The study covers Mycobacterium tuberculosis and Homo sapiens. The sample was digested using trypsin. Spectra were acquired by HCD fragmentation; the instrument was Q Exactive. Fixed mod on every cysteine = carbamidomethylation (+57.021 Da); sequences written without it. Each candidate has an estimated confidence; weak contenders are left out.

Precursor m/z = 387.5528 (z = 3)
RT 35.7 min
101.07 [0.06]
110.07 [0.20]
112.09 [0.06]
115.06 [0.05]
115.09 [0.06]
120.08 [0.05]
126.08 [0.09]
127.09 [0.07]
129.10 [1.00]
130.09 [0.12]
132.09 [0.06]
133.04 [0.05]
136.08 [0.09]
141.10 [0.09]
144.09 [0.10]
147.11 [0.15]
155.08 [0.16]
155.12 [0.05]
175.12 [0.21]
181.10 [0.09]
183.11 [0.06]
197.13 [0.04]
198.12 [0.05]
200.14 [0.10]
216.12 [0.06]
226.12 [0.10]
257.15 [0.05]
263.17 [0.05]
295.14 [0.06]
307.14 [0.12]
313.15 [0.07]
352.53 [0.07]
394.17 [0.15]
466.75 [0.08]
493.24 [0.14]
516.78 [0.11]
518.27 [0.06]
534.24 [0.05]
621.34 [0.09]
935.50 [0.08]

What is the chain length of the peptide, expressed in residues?
11 residues long.

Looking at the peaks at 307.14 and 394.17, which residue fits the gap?
The interval measures 87.03 and matches serine (S), residue mass 87.03.

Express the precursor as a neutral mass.
1159.637 Da, found by subtracting 1.00728 from the m/z and multiplying the difference by 3.

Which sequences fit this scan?
1) KPGASVKVSCK - 99%

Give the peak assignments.
129.10,y1-H2O
130.09,y1-NH3
133.04,C(cam) immonium
147.11,y1
226.12,internal-PGA
307.14,y2
313.15,internal-PGAS
394.17,y3
493.24,y4
516.78,y10++
621.34,y5
935.50,y9

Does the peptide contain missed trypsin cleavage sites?
n = 1; after K7.

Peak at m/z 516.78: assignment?
The peak at m/z 516.78 comes from y10++, that is, the last 10 residues (PGASVKVSCK), charge 2+.